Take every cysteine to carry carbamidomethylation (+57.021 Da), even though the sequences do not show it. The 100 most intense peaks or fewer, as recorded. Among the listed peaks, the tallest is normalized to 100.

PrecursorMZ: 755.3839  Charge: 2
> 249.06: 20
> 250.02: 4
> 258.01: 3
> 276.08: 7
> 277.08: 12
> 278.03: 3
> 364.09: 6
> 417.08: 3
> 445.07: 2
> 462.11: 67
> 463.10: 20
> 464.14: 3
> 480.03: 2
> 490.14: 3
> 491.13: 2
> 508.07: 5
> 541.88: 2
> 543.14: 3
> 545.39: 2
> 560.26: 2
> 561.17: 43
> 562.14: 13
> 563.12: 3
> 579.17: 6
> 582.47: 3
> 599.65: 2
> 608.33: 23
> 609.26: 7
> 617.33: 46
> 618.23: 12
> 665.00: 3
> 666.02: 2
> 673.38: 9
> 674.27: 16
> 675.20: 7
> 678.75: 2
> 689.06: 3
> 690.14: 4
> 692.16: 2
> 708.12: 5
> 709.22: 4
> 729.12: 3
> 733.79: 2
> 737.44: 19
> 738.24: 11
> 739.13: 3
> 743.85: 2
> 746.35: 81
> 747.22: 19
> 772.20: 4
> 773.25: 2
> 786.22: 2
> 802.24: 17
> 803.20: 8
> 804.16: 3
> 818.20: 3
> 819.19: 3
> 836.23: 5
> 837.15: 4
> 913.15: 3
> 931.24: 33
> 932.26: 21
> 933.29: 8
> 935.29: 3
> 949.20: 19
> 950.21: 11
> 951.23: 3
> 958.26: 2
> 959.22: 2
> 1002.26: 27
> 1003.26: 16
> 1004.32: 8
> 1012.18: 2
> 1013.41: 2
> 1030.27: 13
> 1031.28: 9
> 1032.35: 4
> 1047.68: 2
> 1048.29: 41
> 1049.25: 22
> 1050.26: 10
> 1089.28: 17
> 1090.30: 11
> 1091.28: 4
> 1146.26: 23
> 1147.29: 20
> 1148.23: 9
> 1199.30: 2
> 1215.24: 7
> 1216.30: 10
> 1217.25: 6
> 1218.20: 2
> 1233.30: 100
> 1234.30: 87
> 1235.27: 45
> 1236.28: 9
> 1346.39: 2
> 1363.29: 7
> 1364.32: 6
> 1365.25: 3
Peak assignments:
* 276.08 = y2
* 462.11 = y3
* 561.17 = y4
* 674.27 = y5
* 802.24 = y6
* 931.24 = y7
* 1002.26 = y8
* 1089.28 = y9
* 1146.26 = y10
* 1233.30 = y11
* 617.33 = y11^2
* 277.08 = b2
* 364.09 = b3
* 508.07 = b5
* 579.17 = b6
* 708.12 = b7
* 836.23 = b8
* 949.20 = b9
* 1048.29 = b10
* 1363.29 = b12
* 445.07 = y3-17
* 543.14 = y4-18
* 913.15 = y7-18
* 690.14 = b7-18
* 818.20 = b8-18
* 1030.27 = b10-18
* 249.06 = a2
* 480.03 = a5
* 1216.30 = b11-18 or y11-17
* 746.35 = parent-18^2
* 463.10 = y3+i
* 562.14 = y4+i
* 675.20 = y5+i
* 803.20 = y6+i
* 950.21 = b9+i
* 1003.26 = y8+i
* 1049.25 = b10+i
* 1090.30 = y9+i
* 1147.29 = y10+i
* 1364.32 = b12+i
Sequences that fit:
1. YLSGSAEQIVWEK (firm, 99%)
Chemical formula: C69H104N16O22; Error: +1.4 ppm; Matched intensity: 64%; Backbone bonds with an ion: 11 of 12; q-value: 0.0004; Organism: Ceratopteris richardii; Precursor neutral mass: 1508.753 Da

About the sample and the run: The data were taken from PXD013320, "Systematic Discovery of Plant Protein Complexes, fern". Source organism: Ceratopteris richardii. Experimental condition: run type: fraction series; material: frond extract; extract: native extract, size exclusion chromatography. The proteins were cleaved with trypsin. Instrument used: Orbitrap Fusion. MS2 resolution: low (0.5 m/z tolerance).